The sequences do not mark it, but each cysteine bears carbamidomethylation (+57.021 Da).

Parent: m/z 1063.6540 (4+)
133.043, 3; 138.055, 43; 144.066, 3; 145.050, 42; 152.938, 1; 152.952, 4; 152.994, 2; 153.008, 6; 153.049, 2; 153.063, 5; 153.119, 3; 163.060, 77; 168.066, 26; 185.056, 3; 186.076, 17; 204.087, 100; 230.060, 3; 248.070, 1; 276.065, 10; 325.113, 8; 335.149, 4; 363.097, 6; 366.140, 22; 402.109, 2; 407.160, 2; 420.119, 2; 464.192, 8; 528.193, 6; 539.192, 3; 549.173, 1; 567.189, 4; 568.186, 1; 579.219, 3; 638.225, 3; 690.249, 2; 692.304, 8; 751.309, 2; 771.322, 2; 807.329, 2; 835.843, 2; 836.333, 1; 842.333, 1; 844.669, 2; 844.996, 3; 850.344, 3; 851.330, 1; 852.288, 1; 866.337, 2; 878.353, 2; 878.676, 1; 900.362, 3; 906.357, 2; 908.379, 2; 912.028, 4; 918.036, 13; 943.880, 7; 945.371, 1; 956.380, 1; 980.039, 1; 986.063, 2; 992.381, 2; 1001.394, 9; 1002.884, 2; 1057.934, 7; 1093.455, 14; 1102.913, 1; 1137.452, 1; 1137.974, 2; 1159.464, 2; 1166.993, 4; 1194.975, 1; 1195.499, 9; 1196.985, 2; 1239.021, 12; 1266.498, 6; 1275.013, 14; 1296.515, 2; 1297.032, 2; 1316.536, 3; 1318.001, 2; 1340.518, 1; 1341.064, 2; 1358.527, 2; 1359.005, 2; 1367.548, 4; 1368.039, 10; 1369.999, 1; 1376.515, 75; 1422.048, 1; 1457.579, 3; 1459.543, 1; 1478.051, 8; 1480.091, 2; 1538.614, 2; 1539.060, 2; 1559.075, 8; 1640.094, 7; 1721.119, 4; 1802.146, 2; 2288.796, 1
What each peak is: {"335.149": "y2", "464.192": "y3", "579.219": "y4", "692.304": "y5", "807.329": "y6", "908.379": "y7", "842.333": "y13++", "1194.975": "y20++", "276.065": "b2", "363.097": "b3", "420.119": "b4", "567.189": "b5", "638.225": "b6", "751.309": "b7", "866.337": "b8", "1367.548": "b12", "402.109": "b4-H2O", "549.173": "b5-H2O", "133.043": "a1", "248.070": "a2", "539.192": "a5", "138.055": "oxonium HexNAc fragment", "144.066": "oxonium HexNAc fragment", "168.066": "oxonium HexNAc-2H2O", "186.076": "oxonium HexNAc-H2O", "204.087": "oxonium HexNAc", "366.140": "oxonium HexHexNAc", "528.193": "oxonium Hex2HexNAc", "850.344": "Y0+++", "918.036": "Y1+++", "1275.013": "Y0++"}
Proposed sequence: CDSGFALDSEERN(HexNAc2Hex8)CTDIDECR
Reliability: highly likely, 90%
PTMs: an N-glycan of composition HexNAc2Hex8 on N13; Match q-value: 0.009; From protein: Fibrillin-1 (FBN1, P35555); Protein positions: 1055-1075; Taxon: Homo sapiens; Precursor neutral mass: 4250.587 Da; Order not fixed by the main ion series: S9-R12, N13-C14, C20-R21

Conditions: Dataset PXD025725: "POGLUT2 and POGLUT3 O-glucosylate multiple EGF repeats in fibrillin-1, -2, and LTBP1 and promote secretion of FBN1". Taxonomy: Homo sapiens. The sample: strain: HEK293T; material: recombinant protein purified from conditioned medium; genotype: wild type; protein: FBN1 N-terminal fragment. The peptides come from proteins digested with trypsin. Spectra were recorded on Q Exactive using HCD fragmentation.